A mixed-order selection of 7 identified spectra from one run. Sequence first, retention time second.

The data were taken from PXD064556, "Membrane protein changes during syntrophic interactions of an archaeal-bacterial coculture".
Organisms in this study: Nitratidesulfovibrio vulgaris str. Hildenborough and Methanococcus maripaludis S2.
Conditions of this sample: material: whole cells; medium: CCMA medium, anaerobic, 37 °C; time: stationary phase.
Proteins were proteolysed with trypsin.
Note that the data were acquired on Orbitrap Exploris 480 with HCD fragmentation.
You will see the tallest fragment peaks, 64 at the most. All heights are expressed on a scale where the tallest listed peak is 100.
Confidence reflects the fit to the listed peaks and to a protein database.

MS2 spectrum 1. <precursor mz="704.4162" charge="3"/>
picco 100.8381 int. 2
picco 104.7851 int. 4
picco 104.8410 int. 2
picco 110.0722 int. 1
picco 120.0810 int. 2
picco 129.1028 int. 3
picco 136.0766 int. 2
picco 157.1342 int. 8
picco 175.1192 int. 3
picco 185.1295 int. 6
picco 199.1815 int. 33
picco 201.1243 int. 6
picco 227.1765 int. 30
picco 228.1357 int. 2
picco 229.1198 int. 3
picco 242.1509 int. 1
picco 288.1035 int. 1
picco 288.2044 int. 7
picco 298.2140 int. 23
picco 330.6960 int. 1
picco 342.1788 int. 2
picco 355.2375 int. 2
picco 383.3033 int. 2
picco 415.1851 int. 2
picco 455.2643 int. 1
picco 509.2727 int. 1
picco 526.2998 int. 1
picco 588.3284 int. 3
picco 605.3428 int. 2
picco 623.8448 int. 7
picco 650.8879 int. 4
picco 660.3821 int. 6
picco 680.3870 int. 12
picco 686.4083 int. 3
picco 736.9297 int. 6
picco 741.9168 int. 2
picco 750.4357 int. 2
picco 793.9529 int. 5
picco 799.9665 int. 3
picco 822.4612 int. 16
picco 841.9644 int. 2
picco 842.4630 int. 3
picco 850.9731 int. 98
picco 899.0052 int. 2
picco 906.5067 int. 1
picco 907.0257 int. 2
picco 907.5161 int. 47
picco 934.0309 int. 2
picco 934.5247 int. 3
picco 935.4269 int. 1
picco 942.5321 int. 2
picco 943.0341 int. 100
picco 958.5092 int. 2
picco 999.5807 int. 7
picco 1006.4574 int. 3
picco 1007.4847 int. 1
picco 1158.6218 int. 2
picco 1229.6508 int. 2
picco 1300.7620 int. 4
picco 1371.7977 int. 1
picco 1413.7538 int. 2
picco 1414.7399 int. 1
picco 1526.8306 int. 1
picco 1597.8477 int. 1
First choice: LLALGGNLLASLSIDRSELR
Estimated probability: 0.99
Not ruled out: none
Labelled peaks:
| m/z | ion |
|---|---|
| 175.1192 | y(1) |
| 288.2044 | y(2) |
| 660.3821 | y(5) |
| 330.6960 | y(5)²⁺ |
| 588.3284 | y(10)²⁺ |
| 623.8448 | y(11)²⁺ |
| 680.3870 | y(12)²⁺ |
| 736.9297 | y(13)²⁺ |
| 793.9529 | y(14)²⁺ |
| 822.4612 | y(15)²⁺ |
| 850.9731 | y(16)²⁺ |
| 907.5161 | y(17)²⁺ |
| 605.3428 | y(17)³⁺ |
| 943.0341 | y(18)²⁺ |
| 999.5807 | y(19)²⁺ |
| 227.1765 | b(2) |
| 298.2140 | b(3) |
| 958.5092 | y(8)-NH3 |
| 1158.6218 | y(10)-NH3 |
| 1229.6508 | y(11)-NH3 |
| 841.9644 | y(16)-H2O²⁺ |
| 842.4630 | y(16)-NH3²⁺ |
| 899.0052 | y(17)-NH3²⁺ |
| 934.0309 | y(18)-H2O²⁺ |
| 934.5247 | y(18)-NH3²⁺ |
| 199.1815 | a(2) |
| 157.1342 | int(LA-CO) |
| 185.1295 | int(LA) |
| 201.1243 | int(SL) |
| 228.1357 | int(NL) |
| 229.1198 | int(ID) |
| 242.1509 | int(ALG) |
| 342.1788 | int(LGGN) |
| 355.2375 | int(LALG) |
Recorded at 44.2 min

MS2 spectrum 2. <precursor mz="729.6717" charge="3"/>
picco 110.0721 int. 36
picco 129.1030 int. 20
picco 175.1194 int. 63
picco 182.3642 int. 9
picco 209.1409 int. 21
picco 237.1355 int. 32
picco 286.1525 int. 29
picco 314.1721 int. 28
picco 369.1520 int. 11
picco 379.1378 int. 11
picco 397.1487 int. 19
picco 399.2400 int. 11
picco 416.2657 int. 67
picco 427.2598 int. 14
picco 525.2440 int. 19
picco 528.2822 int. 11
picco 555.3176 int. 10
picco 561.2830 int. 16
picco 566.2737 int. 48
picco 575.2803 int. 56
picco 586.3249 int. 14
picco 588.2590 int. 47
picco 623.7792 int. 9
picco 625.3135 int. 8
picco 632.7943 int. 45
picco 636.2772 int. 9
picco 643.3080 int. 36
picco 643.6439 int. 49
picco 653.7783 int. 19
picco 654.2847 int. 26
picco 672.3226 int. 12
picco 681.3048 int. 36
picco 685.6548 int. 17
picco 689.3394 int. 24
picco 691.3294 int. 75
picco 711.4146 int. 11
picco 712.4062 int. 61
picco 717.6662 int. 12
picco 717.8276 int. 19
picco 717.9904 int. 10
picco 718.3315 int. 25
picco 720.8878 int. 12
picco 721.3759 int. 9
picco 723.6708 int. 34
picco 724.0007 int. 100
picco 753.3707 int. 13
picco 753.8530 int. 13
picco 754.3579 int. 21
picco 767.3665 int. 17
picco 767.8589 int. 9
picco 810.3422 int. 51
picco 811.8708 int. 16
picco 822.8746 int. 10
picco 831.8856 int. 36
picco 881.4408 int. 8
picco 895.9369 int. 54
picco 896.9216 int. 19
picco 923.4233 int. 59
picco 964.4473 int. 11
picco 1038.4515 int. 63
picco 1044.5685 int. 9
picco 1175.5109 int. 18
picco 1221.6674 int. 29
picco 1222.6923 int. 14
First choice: DGSHKEVKMHDLEDNGYGR
Estimated probability: 0.99
Not ruled out: none
Labelled peaks:
| m/z | ion |
|---|---|
| 175.1194 | y(1) |
| 566.2737 | y(5) |
| 681.3048 | y(6) |
| 810.3422 | y(7) |
| 923.4233 | y(8) |
| 1038.4515 | y(9) |
| 1175.5109 | y(10) |
| 588.2590 | y(10)²⁺ |
| 653.7783 | y(11)²⁺ |
| 717.8276 | y(12)²⁺ |
| 767.3665 | y(13)²⁺ |
| 831.8856 | y(14)²⁺ |
| 895.9369 | y(15)²⁺ |
| 643.3080 | y(16)³⁺ |
| 672.3226 | y(17)³⁺ |
| 691.3294 | y(18)³⁺ |
| 397.1487 | b(4) |
| 525.2440 | b(5) |
| 654.2847 | b(6) |
| 881.4408 | b(8) |
| 575.2803 | b(10)²⁺ |
| 632.7943 | b(11)²⁺ |
| 689.3394 | b(12)²⁺ |
| 753.8530 | b(13)²⁺ |
| 822.8746 | y(14)-H2O²⁺ |
| 379.1378 | b(4)-H2O |
| 636.2772 | b(6)-H2O |
| 623.7792 | b(11)-H2O²⁺ |
| 369.1520 | a(4) |
| 723.6708 | precursor-H2O³⁺ |
| 724.0007 | precursor-NH3³⁺ |
| 110.0721 | imm H |
| 643.6439 | y(16)³⁺ iso1 |
| 718.3315 | y(12)²⁺ iso1 |
| 754.3579 | b(13)²⁺ iso1 |
Recorded at 11.5 min

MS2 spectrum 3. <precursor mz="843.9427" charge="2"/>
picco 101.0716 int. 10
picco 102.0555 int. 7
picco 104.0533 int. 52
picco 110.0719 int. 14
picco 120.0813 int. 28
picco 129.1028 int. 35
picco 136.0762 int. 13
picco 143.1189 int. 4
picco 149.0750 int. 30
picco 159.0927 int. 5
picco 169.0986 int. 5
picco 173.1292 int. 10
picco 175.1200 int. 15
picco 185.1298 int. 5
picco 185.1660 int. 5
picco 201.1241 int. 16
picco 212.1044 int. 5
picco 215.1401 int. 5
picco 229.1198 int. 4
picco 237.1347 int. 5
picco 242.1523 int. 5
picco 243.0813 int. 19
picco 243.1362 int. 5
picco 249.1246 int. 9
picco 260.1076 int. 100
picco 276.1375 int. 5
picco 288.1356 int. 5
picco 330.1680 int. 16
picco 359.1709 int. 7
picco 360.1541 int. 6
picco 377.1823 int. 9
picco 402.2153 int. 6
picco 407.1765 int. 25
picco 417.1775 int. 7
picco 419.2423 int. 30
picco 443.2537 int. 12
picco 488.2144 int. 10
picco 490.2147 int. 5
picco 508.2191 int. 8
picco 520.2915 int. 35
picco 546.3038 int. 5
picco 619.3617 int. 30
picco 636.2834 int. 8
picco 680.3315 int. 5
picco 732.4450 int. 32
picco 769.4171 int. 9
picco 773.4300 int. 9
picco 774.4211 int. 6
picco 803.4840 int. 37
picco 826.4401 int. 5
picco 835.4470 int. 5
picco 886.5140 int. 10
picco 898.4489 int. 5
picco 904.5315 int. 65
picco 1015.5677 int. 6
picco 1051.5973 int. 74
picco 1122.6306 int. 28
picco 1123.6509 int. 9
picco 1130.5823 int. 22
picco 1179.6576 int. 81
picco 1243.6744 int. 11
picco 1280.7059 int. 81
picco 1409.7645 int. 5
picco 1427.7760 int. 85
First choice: MQFTGAFTAIVTPFR
Estimated probability: 0.99
Not ruled out: none
Labelled peaks:
| m/z | ion |
|---|---|
| 175.1200 | y(1) |
| 419.2423 | y(3) |
| 520.2915 | y(4) |
| 619.3617 | y(5) |
| 732.4450 | y(6) |
| 803.4840 | y(7) |
| 904.5315 | y(8) |
| 1051.5973 | y(9) |
| 1122.6306 | y(10) |
| 1179.6576 | y(11) |
| 1280.7059 | y(12) |
| 1427.7760 | y(13) |
| 260.1076 | b(2) |
| 407.1765 | b(3) |
| 636.2834 | b(6) |
| 402.2153 | y(3)-NH3 |
| 886.5140 | y(8)-H2O |
| 1409.7645 | y(13)-H2O |
| 769.4171 | y(14)-H2O²⁺ |
| 243.0813 | b(2)-NH3 |
| 490.2147 | b(4)-H2O |
| 173.1292 | int(VT-CO) |
| 185.1298 | int(AI) |
| 201.1241 | int(VT) |
| 249.1246 | int(FT) |
| 276.1375 | int(QF) |
| 359.1709 | int(QFT-H2O) |
| 377.1823 | int(QFT) |
| 101.0716 | imm Q |
| 104.0533 | imm M |
| 120.0813 | imm F |
Recorded at 44.6 min

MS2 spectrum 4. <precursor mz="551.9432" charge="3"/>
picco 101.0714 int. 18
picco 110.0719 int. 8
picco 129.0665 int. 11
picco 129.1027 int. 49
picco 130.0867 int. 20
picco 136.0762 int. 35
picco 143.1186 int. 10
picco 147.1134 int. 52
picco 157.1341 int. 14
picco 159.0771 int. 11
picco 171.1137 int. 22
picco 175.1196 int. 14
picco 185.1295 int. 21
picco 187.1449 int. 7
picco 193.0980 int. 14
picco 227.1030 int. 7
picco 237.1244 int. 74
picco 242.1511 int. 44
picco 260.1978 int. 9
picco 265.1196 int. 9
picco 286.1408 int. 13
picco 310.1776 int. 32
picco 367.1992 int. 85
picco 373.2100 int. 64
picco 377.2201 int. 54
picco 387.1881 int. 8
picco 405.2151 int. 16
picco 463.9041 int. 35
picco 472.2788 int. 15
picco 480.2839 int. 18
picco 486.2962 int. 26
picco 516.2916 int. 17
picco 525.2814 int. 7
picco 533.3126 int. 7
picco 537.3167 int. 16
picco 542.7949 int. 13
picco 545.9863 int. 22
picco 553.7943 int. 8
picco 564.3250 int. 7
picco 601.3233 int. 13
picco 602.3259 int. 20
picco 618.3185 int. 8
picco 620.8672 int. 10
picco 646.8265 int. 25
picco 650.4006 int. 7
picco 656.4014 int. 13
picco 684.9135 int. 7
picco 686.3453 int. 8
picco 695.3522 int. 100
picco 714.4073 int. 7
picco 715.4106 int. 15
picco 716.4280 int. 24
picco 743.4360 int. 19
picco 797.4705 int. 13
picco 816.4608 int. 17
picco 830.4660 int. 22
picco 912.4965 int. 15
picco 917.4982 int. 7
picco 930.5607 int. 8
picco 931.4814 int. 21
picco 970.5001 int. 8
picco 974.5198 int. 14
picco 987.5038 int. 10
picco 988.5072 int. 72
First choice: TYPGEGHDFLYAKR
Estimated probability: 0.99
Not ruled out: none
Labelled peaks:
| m/z | ion |
|---|---|
| 175.1196 | y(1) |
| 537.3167 | y(4) |
| 650.4006 | y(5) |
| 797.4705 | y(6) |
| 912.4965 | y(7) |
| 525.2814 | y(8)²⁺ |
| 553.7943 | y(9)²⁺ |
| 618.3185 | y(10)²⁺ |
| 646.8265 | y(11)²⁺ |
| 695.3522 | y(12)²⁺ |
| 463.9041 | y(12)³⁺ |
| 265.1196 | b(2) |
| 686.3453 | y(12)-H2O²⁺ |
| 237.1244 | a(2) |
| 110.0719 | imm H |
| 136.0762 | imm Y |
Apparently also in the isolation window: IGDTIEVPEK, 2+, precursor 550.80. Ions: y(1) 147.1134, b(2) 171.1137, b(3) 286.1408, y(3) 373.2100, b(4) 387.1881, y(4) 472.2788, y(5) 601.3233, y(6) 714.4073, y(9) 987.5038
Recorded at 19.2 min

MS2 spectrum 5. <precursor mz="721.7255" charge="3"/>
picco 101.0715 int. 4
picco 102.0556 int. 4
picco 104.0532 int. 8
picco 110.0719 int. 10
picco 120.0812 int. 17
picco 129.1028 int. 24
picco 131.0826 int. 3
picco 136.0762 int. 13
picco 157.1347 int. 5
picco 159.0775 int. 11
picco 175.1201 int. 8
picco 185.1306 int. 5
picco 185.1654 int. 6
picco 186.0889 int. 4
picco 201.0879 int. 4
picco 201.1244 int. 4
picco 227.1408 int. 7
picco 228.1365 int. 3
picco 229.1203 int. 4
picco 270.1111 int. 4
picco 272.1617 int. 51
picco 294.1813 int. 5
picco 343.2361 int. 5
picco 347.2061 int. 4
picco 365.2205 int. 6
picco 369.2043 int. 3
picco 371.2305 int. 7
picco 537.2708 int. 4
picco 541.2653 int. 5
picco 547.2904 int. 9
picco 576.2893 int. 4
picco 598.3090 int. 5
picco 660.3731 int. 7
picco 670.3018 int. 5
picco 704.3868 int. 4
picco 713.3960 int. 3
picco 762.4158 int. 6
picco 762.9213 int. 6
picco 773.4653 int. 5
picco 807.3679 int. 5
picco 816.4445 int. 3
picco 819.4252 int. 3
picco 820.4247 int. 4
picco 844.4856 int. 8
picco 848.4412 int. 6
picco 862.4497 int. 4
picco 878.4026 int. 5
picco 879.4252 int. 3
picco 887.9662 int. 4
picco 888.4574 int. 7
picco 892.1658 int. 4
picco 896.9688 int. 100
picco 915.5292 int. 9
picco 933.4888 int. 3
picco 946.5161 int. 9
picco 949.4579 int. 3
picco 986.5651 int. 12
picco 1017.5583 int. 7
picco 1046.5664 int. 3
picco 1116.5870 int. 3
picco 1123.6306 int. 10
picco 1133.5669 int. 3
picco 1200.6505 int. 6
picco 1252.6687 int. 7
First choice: SALVPGDTGLEHAAAIIAEATR
Estimated probability: 0.99
Not ruled out: none
Labelled peaks:
| m/z | ion |
|---|---|
| 175.1201 | y(1) |
| 347.2061 | y(3) |
| 547.2904 | y(5) |
| 660.3731 | y(6) |
| 773.4653 | y(7) |
| 844.4856 | y(8) |
| 915.5292 | y(9) |
| 986.5651 | y(10) |
| 1123.6306 | y(11) |
| 1252.6687 | y(12) |
| 762.4158 | y(15)²⁺ |
| 848.4412 | y(17)²⁺ |
| 896.9688 | y(18)²⁺ |
| 946.5161 | y(19)²⁺ |
| 159.0775 | b(2) |
| 272.1617 | b(3) |
| 371.2305 | b(4) |
| 887.9662 | y(18)-H2O²⁺ |
| 888.4574 | y(18)-NH3²⁺ |
| 131.0826 | a(2) |
| 343.2361 | a(4) |
| 157.1347 | int(AL-CO) |
| 185.1306 | int(AL) |
| 201.0879 | int(AE) |
| 270.1111 | int(PGD) |
| 541.2653 | int(PGDTGL) |
| 102.0556 | imm E |
| 110.0719 | imm H |
| 762.9213 | y(15)²⁺ iso1 |
Recorded at 42.0 min

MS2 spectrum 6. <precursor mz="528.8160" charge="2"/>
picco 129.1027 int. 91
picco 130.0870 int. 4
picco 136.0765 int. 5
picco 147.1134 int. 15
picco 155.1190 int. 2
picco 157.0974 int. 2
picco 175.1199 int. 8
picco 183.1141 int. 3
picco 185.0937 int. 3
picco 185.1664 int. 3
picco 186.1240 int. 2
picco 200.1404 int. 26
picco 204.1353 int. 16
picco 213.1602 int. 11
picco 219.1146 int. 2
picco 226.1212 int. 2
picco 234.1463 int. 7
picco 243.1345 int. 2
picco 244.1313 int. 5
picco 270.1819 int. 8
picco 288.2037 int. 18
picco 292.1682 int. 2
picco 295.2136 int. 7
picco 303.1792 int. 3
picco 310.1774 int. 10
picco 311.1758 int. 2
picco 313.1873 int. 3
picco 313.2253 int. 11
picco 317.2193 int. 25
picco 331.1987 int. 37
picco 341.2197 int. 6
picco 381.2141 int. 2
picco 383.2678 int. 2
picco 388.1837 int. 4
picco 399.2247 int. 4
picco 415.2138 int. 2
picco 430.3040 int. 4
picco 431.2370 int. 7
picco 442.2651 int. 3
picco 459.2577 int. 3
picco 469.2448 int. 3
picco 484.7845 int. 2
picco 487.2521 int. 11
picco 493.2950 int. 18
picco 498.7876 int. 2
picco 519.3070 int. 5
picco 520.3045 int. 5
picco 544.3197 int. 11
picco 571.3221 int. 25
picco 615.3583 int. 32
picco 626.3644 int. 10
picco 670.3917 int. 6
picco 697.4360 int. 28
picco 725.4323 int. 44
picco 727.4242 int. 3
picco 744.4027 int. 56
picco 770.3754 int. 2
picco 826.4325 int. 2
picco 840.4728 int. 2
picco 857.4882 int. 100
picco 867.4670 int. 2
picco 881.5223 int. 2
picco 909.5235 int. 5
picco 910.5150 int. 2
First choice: AKLEALQQR
Estimated probability: 0.99
Not ruled out: none
Labelled peaks:
| m/z | ion |
|---|---|
| 175.1199 | y(1) |
| 303.1792 | y(2) |
| 431.2370 | y(3) |
| 544.3197 | y(4) |
| 615.3583 | y(5) |
| 744.4027 | y(6) |
| 857.4882 | y(7) |
| 493.2950 | y(8)²⁺ |
| 200.1404 | b(2) |
| 313.2253 | b(3) |
| 442.2651 | b(4) |
| 484.7845 | y(8)-NH3²⁺ |
| 183.1141 | b(2)-NH3 |
| 295.2136 | b(3)-H2O |
| 520.3045 | precursor-NH3²⁺ |
| 313.1873 | int(ALQ) |
Apparently also in the isolation window: SGDKVPADLR, 2+, precursor 529.29. Ions: y(2) 288.2037, b(4) 388.1837, b(5) 487.2521, y(5) 571.3221, y(6) 670.3917, b(8) 770.3754
Recorded at 11.1 min

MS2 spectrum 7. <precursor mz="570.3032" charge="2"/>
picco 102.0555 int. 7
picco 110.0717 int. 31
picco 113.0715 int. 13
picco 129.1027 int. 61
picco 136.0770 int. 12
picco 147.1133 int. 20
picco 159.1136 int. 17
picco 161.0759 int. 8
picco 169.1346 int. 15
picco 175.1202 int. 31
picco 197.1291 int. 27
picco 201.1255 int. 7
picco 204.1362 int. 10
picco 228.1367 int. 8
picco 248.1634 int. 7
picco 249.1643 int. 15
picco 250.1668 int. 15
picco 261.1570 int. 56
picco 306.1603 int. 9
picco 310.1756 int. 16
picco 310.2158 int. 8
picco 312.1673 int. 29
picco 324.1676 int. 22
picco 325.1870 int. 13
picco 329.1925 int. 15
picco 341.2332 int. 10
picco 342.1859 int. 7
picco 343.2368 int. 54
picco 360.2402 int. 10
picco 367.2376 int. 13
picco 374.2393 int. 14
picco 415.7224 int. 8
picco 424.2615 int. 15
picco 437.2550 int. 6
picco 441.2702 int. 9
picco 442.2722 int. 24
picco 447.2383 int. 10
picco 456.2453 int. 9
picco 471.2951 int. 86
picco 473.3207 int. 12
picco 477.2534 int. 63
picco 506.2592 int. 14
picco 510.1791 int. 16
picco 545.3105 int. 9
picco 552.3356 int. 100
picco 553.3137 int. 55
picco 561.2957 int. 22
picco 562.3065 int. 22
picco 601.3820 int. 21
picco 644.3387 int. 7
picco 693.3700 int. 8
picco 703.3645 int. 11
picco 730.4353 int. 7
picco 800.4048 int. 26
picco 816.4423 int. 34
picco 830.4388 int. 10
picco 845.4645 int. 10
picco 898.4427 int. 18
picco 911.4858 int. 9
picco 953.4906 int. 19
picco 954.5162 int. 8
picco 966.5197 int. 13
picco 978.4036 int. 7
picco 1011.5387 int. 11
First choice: SVHLQQHYK
Estimated probability: 0.99
Not ruled out: none
Labelled peaks:
| m/z | ion |
|---|---|
| 147.1133 | y(1) |
| 310.1756 | y(2) |
| 447.2383 | y(3) |
| 703.3645 | y(5) |
| 816.4423 | y(6) |
| 953.4906 | y(7) |
| 477.2534 | y(7)²⁺ |
| 324.1676 | b(3) |
| 437.2550 | b(4) |
| 693.3700 | b(6) |
| 830.4388 | b(7) |
| 415.7224 | b(7)²⁺ |
| 129.1027 | y(1)-H2O |
| 306.1603 | b(3)-H2O |
| 159.1136 | a(2) |
| 561.2957 | precursor-H2O²⁺ |
| 110.0717 | imm H |
| 136.0770 | imm Y |
Recorded at 7.9 min